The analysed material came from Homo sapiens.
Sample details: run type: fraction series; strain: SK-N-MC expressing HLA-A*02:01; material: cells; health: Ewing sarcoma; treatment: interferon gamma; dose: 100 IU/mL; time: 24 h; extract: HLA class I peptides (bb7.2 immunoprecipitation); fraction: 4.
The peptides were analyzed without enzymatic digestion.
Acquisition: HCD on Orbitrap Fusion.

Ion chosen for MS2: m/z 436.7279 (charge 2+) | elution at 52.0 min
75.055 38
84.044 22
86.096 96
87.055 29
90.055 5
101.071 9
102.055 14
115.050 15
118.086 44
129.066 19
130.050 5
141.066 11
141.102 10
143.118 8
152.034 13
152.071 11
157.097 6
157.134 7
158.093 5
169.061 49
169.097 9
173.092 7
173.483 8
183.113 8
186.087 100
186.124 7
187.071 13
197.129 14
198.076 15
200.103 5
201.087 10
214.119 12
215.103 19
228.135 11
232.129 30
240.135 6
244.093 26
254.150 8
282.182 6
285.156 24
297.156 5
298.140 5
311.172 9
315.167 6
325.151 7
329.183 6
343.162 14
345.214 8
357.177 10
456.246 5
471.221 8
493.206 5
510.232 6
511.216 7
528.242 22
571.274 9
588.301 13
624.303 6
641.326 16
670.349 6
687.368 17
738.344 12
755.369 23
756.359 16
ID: GQVGGEINV, 0.98
Chemical formula: C36H61N11O14; Calculated mass: 871.4399 Da; Precursor mass error: +1.5 ppm; Bonds covered: 5 of 8; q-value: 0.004; Protein match: Keratin, type I cytoskeletal 17 (KRT17, Q04695); Position in protein: 231-239; Precursor neutral mass: 871.441 Da; Order taken from the database: G1-Q2, G4-E6
Peak labels: E-H2O immonium = 84.044, L/I immonium = 86.096, N immonium = 87.055, Q immonium = 101.071, E immonium = 102.055, int(GG) = 115.050, y1 = 118.086, int(VG) = 157.097, a2 = 158.093, b2-NH3 = 169.061, b2 = 186.087, int(GE) = 187.071, y2-H2O = 214.119, y2-NH3 = 215.103, int(QV) = 228.135, y2 = 232.129, int(GGE) = 244.093, b3 = 285.156, b4-NH3 = 325.151, int(VGGE) = 343.162, y3 = 345.214, int(EIN) = 357.177, y4-H2O = 456.246, b6-H2O = 510.232, b6-NH3 = 511.216, b6 = 528.242, y6-NH3 = 571.274, y6 = 588.301, b7-NH3 = 624.303, b7 = 641.326, y7 = 687.368, b8-NH3 = 738.344, b8 = 755.369